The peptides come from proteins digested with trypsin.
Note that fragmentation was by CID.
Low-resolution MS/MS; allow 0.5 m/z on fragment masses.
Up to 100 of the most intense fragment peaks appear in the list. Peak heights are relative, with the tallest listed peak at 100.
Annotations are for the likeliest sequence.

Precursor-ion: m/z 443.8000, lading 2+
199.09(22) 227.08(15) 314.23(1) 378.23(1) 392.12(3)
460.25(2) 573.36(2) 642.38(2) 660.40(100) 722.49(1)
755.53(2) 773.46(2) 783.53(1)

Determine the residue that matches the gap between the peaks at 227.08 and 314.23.
The residue matching the gap of 87.15 is serine (S), residue mass 87.03.

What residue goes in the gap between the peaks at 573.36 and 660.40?
The spacing comes out at 87.04. That corresponds to serine (S), residue mass 87.03.

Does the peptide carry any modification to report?
No modifications to list.

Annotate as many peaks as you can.
- a2, 199.09
- b2, 227.08
- b3, 314.23
- y4, 460.25
- y5, 573.36
- y6-H2O, 642.38
- y6, 660.40
- b7-H2O, 722.49
- y7-H2O, 755.53
- y7, 773.46

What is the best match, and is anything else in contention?
- LISLTLVK: confident

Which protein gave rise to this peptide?
Arf-GAP with GTPase, ANK repeat and PH domain-containing protein 2 (Agap2, Q3UHD9, Mus musculus), residues 16 to 23; the same sequence is also encoded elsewhere (other genes: 1).

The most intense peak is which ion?
The signal at m/z 660.40 is annotated y6: the last 6 residues (SLTLVK), charge 1+.